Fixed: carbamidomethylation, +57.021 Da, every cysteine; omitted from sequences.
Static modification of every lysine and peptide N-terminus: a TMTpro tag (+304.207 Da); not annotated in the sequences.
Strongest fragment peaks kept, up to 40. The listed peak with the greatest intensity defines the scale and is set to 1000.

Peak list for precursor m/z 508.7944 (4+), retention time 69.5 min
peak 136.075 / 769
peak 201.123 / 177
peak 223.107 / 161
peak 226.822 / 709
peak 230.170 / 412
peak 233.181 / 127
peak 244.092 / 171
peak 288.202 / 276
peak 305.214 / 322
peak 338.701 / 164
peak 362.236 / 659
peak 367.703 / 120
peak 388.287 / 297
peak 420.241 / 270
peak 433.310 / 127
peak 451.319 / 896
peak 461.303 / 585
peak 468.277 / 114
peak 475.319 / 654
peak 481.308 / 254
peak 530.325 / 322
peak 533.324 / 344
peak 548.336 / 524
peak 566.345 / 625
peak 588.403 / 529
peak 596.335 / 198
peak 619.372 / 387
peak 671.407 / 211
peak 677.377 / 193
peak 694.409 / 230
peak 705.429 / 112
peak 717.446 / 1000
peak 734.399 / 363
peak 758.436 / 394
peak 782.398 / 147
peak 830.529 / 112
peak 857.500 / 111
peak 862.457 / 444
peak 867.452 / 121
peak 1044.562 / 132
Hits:
- GVSADQISIVSYGK | 0.99
Modifications: only the fixed ones | Calculated monoisotopic mass: 2031.1498 Da | Precursor mass error: -0.6 ppm | Intensity explained: 48% | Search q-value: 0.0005 | Measured neutral mass: 2031.148 Da | Order taken from the database: I7-I9, Y12-G13
Interpreted peaks:
peak 136.075 / 769 <imm. Y>
peak 201.123 / 177 <IS internal>
peak 223.107 / 161 <unknown>
peak 226.822 / 709 <unknown>
peak 230.170 / 412 <unknown>
peak 233.181 / 127 <unknown>
peak 244.092 / 171 <DQ internal>
peak 288.202 / 276 <unknown>
peak 305.214 / 322 <cleaved tag>
peak 338.701 / 164 <unknown>
peak 362.236 / 659 <b1>
peak 367.703 / 120 <unknown>
peak 388.287 / 297 <unknown>
peak 420.241 / 270 <unknown>
peak 433.310 / 127 <a2>
peak 451.319 / 896 <y1>
peak 461.303 / 585 <b2>
peak 468.277 / 114 <unknown>
peak 475.319 / 654 <unknown>
peak 481.308 / 254 <unknown>
peak 530.325 / 322 <b3-H2O>
peak 533.324 / 344 <unknown>
peak 548.336 / 524 <b3>
peak 566.345 / 625 <unknown>
peak 588.403 / 529 <unknown>
peak 596.335 / 198 <unknown>
peak 619.372 / 387 <b4>
peak 671.407 / 211 <y3>
peak 677.377 / 193 <unknown>
peak 694.409 / 230 <unknown>
peak 705.429 / 112 <unknown>
peak 717.446 / 1000 <unknown>
peak 734.399 / 363 <b5>
peak 758.436 / 394 <y4>
peak 782.398 / 147 <unknown>
peak 830.529 / 112 <unknown>
peak 857.500 / 111 <y5>
peak 862.457 / 444 <b6>
peak 867.452 / 121 <unknown>
peak 1044.562 / 132 <b8-H2O>

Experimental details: Enzyme: trypsin. The instrument used was Orbitrap Fusion Lumos.